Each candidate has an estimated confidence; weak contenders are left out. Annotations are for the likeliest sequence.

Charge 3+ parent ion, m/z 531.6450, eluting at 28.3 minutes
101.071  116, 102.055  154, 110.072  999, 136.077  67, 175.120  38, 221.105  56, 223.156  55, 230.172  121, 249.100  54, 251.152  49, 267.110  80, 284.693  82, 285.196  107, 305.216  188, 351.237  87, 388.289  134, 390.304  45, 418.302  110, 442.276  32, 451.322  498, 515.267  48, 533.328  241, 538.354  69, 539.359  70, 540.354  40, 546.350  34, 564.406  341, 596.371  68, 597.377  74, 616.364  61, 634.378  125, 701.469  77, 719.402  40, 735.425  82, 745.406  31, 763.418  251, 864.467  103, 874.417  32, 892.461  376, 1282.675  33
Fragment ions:
451.322	y1
564.406	y2
701.469	y3
351.237	y3(2+)
418.302	b1
533.328	b2
634.378	b3
763.418	b4
892.461	b5
515.267	b6(2+)
616.364	b3-H2O
745.406	b4-H2O
390.304	a1
735.425	a4
864.467	a5
223.156	internal HL-CO
249.100	internal EH-H2O
251.152	internal HL
267.110	internal EH
102.055	imm(E)
110.072	imm(H)
305.216	intact tag
Possible identities:
1) [+304.2071]-LDTEEHLK[+304.2071], near certain
Monoisotopic mass: 1591.9067 Da; Cleavages seen: 7 of 7; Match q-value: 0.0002; Protein: Polyribonucleotide nucleotidyltransferase 1, mitochondrial (Pnpt1, Q8K1R3); Location: 318-325; Stretches of unproven order: none

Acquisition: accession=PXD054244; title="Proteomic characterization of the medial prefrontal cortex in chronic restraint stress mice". organism=Mus musculus. Sample details: material: medial prefrontal cortex. Proteolysis was carried out with trypsin. The spectra were recorded on Orbitrap Fusion Lumos.